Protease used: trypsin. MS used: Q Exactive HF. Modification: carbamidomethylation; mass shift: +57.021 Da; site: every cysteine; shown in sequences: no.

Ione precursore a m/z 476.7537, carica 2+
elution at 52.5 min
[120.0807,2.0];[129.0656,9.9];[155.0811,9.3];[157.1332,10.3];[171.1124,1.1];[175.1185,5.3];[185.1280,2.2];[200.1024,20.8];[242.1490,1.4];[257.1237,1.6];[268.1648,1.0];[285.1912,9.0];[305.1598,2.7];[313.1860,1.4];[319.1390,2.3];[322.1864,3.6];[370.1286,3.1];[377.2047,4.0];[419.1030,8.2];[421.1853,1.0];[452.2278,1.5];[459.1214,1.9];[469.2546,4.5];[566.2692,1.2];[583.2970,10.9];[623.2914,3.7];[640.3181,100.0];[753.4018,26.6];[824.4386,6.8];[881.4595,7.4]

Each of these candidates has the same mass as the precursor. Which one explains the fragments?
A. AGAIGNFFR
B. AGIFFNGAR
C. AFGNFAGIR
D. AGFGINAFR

Selected: A, AGAIGNFFR. Matched ions (b and y): 12 for A, 5 for B, 2 for C and 5 for D.

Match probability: 0.99
Interpreted peaks: 640.32 y5; 753.40 y6; 200.10 b3; 583.30 y4; 157.13 internal AI-CO; 129.07 b2; 285.19 a4; 881.46 y8; 824.44 y7; 175.12 y1; 469.25 y3; 377.20 y6^2+; 623.29 y5-NH3; 322.19 y2; 305.16 y2-NH3; 319.14 internal GNF; 185.13 internal AI; 120.08 imm(F); 452.23 y3-NH3; 242.15 internal GAI; 313.19 b4; 566.27 y4-NH3; 171.11 internal IG